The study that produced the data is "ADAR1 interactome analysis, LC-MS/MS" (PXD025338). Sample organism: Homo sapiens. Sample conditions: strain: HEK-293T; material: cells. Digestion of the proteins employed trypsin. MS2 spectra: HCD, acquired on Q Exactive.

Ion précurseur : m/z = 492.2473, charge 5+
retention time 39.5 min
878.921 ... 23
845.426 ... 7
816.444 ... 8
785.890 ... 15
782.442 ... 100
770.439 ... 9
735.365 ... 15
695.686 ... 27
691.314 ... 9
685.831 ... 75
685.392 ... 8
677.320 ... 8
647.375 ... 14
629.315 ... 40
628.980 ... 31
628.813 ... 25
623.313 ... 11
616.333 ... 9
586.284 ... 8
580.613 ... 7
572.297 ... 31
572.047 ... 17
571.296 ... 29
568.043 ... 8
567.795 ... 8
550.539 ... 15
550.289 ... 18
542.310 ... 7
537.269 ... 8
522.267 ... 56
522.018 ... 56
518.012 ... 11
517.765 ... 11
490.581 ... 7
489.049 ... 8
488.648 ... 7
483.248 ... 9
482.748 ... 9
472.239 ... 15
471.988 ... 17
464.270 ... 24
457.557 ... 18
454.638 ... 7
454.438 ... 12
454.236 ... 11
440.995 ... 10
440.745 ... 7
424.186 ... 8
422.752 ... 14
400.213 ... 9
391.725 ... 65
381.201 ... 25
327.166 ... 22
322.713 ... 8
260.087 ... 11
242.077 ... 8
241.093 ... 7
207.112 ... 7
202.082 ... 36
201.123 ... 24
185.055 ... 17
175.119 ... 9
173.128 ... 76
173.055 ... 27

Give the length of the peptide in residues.
22 amino acid residues.

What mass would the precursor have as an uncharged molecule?
2456.200 Da; that is (m/z − 1.00728) times 5.

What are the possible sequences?
GDSLSLKGETVNDC[+57.0215]HAEIISRR (0.99)

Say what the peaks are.
173.055  b2
175.119  y1
242.077  b3-18
260.087  b3
322.713  y5^2
381.201  y9^3
422.752  y7^2
457.557  y11^3
488.648  precursor-18^5
490.581  y12^3
571.296  y9^2
586.284  y15^3
628.813  y10^2
628.980  y16^3
629.315  y16^3 M+1
677.320  y11-17^2
685.831  y11^2
695.686  y18^3
735.365  y12^2
785.890  y13^2
878.921  y15^2

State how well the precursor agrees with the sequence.
The calculated m/z is 492.2488, so the error is -3.1 ppm.

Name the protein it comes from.
Double-stranded RNA-specific adenosine deaminase (ADAR, P55265), residues 896 to 917.